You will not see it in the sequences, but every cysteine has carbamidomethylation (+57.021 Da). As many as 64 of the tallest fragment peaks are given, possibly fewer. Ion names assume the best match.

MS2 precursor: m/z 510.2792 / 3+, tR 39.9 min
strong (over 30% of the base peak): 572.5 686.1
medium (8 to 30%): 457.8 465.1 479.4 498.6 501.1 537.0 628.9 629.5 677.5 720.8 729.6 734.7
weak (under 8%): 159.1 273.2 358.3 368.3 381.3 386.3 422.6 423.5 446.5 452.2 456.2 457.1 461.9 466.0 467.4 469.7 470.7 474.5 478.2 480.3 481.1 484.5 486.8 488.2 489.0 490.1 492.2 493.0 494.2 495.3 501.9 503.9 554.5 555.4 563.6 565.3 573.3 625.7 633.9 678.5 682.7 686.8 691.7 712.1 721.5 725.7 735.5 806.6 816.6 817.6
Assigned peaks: 273.2 [b3], 386.3 [b4], 457.1 [b5], 457.8 [y11³⁺], 479.4 [y7²⁺], 537.0 [y8²⁺], 572.5 [y9²⁺], 628.9 [y10²⁺], 686.1 [y11²⁺], 720.8 [y12-H2O²⁺ or y12-NH3²⁺], 729.6 [y12²⁺]
Top hit: ASNLADIHYIRQK (confident)
Molecular formula: C67H109N21O20 | Calculated mass: 1527.8158 Da | Precursor error: -0.0 ppm | Matched intensity: 58% | Protein: UTP--glucose-1-phosphate uridylyltransferase (gtaB, Q05852) | Residues: 93-105 | Organism: Bacillus subtilis | Neutral mass: 1527.816 Da | Residues the ladder does not order: I7-K13

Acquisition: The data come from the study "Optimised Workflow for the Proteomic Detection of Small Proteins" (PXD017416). Sampled organism(s): Bacillus subtilis subsp. subtilis str. 168. Recorded for this sample: strain: 168 trp+; material: cells; extract: Lys-C digest; method: LTQ Orbitrap Elite, CID. Which fragmentation method? CID. Fragment masses are of low resolution, good to about 0.5 m/z.